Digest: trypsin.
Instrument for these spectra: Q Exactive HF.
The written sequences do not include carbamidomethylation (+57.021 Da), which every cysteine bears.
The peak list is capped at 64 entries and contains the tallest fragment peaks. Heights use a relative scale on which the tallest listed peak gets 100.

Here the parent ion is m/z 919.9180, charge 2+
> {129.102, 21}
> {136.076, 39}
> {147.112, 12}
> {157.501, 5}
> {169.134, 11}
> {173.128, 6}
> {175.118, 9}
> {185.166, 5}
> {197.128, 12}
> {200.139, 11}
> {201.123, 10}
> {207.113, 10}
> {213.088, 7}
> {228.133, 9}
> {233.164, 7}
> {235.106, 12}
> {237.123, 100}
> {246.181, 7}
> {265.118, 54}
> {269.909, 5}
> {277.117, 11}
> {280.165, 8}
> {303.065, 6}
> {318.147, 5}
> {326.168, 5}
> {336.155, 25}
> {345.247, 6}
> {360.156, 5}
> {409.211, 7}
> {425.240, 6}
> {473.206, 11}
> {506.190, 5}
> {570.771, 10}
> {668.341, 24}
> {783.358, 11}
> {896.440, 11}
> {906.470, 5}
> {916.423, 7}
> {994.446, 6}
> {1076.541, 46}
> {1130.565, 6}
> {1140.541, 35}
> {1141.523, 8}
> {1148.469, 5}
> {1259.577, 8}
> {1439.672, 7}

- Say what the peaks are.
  [(129.102, "y1-H2O"), (136.076, "immonium Y"), (147.112, "y1"), (207.113, "int. YA-CO"), (235.106, "int. YA"), (237.123, "a2"), (246.181, "y2"), (265.118, "b2"), (277.117, "int. FE"), (318.147, "b3-H2O"), (336.155, "b3"), (345.247, "y3"), (473.206, "int. PM[+15.9949]LD"), (570.771, "y9 2+"), (668.341, "y5"), (783.358, "y6"), (896.440, "y7"), (1076.541, "y9-CH4SO"), (1140.541, "y9"), (1439.672, "y12-CH4SO")]

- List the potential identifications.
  {"TYASFEPM[+15.9949]LDYCVVK": "99%"}

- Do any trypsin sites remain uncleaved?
  No.

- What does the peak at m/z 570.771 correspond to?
  The peak at m/z 570.771 is y9 2+: the last 9 residues (PMLDYCVVK), charge 2+.

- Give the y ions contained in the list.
  y1, y2, y3, y5, y6, y7 and y9.